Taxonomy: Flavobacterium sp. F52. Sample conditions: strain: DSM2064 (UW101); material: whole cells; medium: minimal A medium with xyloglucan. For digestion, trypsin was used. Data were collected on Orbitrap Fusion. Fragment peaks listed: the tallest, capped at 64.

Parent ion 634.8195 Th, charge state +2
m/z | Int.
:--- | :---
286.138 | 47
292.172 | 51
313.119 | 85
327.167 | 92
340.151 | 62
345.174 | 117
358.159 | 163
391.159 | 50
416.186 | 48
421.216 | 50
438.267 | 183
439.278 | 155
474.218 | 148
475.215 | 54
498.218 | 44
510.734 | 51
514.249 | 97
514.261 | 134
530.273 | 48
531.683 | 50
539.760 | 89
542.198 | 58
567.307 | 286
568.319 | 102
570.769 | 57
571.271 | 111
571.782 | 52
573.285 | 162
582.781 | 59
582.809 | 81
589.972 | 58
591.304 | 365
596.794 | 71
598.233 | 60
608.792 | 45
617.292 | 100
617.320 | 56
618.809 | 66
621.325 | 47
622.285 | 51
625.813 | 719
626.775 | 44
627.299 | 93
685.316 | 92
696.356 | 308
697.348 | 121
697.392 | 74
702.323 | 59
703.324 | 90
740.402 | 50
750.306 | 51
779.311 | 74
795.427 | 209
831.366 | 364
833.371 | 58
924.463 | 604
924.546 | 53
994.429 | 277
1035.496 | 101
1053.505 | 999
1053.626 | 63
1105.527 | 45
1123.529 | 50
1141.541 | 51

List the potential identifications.
SKEEVEEYKK - 0.99

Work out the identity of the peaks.
438.267 y3; 567.307 y4; 696.356 y5; 795.427 y6; 924.463 y7; 1053.505 y8; 591.304 y9(2+); 345.174 b3; 474.218 b4; 573.285 b5; 702.323 b6; 831.366 b7; 416.186 b7(2+); 994.429 b8; 1035.496 y8-H2O; 582.781 y9-NH3(2+); 327.167 b3-H2O; 625.813 parent-H2O(2+); 358.159 int EEV

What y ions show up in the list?
y3, y4, y5, y6, y7, y8 and y9.

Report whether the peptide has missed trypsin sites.
Missed after K2 and K9; count 2.

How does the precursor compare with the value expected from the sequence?
Referenced to the computed m/z of 634.8221, the error is -4.1 ppm.

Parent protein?
Pyruvate dehydrogenase E1 component subunit alpha (pdhA, A0A444W3N6, Flavobacterium anhuiense), residues 255 to 264 (other genes whose proteins hold it: 1).